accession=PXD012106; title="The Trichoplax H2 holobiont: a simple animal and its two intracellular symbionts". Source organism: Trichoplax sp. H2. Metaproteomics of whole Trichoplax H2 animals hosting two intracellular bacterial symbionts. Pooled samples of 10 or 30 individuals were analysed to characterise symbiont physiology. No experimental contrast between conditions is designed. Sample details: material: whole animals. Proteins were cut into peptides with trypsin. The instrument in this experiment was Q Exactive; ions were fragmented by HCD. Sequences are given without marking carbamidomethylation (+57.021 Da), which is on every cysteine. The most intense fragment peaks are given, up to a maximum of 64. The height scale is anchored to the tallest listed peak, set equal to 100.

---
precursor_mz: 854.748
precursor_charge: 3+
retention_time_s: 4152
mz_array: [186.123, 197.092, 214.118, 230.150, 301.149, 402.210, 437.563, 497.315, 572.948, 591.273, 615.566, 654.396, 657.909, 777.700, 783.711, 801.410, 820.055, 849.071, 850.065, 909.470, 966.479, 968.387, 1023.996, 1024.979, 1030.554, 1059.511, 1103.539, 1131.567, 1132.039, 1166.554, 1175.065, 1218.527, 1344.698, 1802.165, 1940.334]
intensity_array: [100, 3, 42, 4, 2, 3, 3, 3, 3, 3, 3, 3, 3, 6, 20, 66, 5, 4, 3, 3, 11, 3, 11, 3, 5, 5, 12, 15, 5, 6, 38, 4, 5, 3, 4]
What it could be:
1. NVSGSADNSEEKNVTTKPISEAER (high)
Modified residues: none | Molecular formula: C103H172N32O44 | Share of listed intensity explained: 84% | Cleavages seen: 10 of 23 | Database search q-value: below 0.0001 | Measured neutral mass: 2561.222 Da | Order not fixed by the main ion series: N1-V2, G4-S5, S9-K12, N13-T15, T16-K17, P18-I19, S20-R24
Interpreted peaks:
| m/z | ion |
|---|---|
| 186.123 | a2 |
| 197.092 | b2-17 |
| 214.118 | b2 |
| 230.150 | internal-TK |
| 301.149 | b3 |
| 591.273 | y5 |
| 783.711 | y22^3+ |
| 801.410 | y7 |
| 849.071 | precursor-17^3+ |
| 909.470 | y16^2+ |
| 966.479 | y17^2+ |
| 1023.996 | y18^2+ |
| 1030.554 | y9 |
| 1059.511 | y19^2+ |
| 1131.567 | y21^2+ |
| 1166.554 | y22-17^2+ |
| 1175.065 | y22^2+ |
| 1218.527 | b12 |
| 1344.698 | y12 |